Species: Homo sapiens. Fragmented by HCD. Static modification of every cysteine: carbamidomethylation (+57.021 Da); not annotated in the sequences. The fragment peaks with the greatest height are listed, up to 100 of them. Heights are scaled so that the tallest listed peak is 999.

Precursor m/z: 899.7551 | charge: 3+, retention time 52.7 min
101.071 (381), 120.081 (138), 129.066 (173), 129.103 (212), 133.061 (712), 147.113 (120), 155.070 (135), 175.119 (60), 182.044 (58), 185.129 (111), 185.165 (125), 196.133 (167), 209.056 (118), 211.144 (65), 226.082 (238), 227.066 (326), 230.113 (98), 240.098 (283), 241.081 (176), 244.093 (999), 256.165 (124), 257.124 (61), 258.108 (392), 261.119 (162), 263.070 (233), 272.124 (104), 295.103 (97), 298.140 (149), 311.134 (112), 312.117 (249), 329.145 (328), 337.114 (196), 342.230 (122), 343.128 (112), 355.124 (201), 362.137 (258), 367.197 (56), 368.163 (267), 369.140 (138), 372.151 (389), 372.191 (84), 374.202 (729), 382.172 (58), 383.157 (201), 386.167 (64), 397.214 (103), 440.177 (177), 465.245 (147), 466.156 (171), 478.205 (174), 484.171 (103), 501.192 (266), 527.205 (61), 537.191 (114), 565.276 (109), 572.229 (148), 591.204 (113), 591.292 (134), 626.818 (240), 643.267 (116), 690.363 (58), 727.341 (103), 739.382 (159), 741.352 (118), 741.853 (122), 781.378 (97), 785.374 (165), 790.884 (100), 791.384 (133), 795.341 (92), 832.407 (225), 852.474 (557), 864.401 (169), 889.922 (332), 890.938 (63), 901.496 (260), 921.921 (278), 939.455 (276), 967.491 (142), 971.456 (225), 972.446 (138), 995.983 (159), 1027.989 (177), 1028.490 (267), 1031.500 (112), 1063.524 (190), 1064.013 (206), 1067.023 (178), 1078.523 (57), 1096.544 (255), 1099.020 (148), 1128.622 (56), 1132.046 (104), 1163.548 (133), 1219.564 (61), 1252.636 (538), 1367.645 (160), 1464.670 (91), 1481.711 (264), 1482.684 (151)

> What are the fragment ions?
739.38 y5 | 852.47 y6 +L | 967.49 y7 +D | 1096.54 y8 +E | 1252.64 y10 +GV | 626.82 y10++ | 1367.65 y11 +D | 1481.71 y12 +N | 741.35 y12++ | 790.88 y13++ +V | 864.40 y14++ +M(+15.99) | 921.92 y15++ +D | 971.46 y16++ +V | 1027.99 y17++ +L | 1063.52 y18++ +A | 1099.02 y19++ +A | 1163.55 y20++ +E | 244.09 b2 +DQ | 372.15 b3 +Q | 501.19 b4 +E | 572.23 b5 +A | 643.27 b6 +A | 565.28 y4-H2O | 1078.52 y8-H2O | 1464.67 y12-NH3 | 832.41 y14-CH4SO++ | 889.92 y15-CH4SO++ | 939.46 y16-CH4SO++ | 226.08 b2-H2O | 227.07 b2-NH3 | 355.12 b3-NH3 | 484.17 b4-NH3 | 256.17 int AAL | 272.12 int EAA | 311.13 int QEA-H2O | 329.15 int QEA | 362.14 int VDM(+15.99) | 386.17 int QQE | 101.07 Q immonium | 741.85 y12++ iso1 | 791.38 y13++ iso1 | 1028.49 y17++ iso1

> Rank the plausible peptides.
DQQEAALVDM(+15.99)VNDGVEDLRCKYI (prob. 0.99)

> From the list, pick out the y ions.
y5, y6, y7, y8, y10, y11, y12, y13, y14, y15, y16, y17, y18, y19 and y20.

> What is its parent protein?
Glutathione S-transferase P (GSTP1, P09211), residues 83 to 105.

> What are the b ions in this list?
b2, b3, b4, b5 and b6.